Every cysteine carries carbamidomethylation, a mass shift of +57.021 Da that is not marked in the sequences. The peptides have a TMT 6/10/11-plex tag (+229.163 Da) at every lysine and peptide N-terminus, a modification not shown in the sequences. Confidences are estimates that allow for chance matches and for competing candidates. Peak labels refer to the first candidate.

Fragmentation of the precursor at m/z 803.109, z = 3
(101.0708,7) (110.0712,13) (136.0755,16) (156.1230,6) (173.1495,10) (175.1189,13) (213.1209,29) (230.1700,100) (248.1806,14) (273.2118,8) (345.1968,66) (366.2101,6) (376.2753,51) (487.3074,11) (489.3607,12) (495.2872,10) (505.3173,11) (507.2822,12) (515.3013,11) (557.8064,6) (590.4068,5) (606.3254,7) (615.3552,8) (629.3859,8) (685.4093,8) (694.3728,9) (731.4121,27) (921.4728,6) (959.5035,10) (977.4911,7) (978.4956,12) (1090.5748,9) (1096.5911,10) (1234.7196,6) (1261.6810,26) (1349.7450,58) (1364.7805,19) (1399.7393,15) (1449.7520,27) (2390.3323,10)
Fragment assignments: Q immonium at 101.07, Y immonium at 136.08, cleaved tag at 230.17, y_4 2+ at 366.21, y_1 at 376.28, y_2-H2O at 487.31, y_2 at 505.32, y_4 at 731.41, y_6 at 959.50, b_6 at 1234.72, b_7 at 1349.75
ID: VKEQYQDVPMPEEK
How sure: 0.90
Other possibilities: none
Chemical formula: C99[13C]12H178N21[15N]3O32S
Theoretical neutral mass: 2406.3073 Da
Cleavages seen: 6 of 13
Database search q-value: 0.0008
From protein: Plakophilin-2 (PKP2, Q99959)
Species: Homo sapiens
Precursor neutral mass: 2406.305 Da
Stretches of unproven order: V1-Q6, P9-M10, P11-E12

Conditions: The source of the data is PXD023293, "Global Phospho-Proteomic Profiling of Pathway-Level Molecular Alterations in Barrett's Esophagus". organism=Homo sapiens. Sample conditions: material: esophageal biopsy; multiplexed: Barrett's esophagus, paired adjacent normal and non-Barrett's control biopsies. enzyme=trypsin. The experiment used Q Exactive HF-X as its mass spectrometer. Where isotope peaks gave a fragment's charge, it was converted to its singly charged m/z.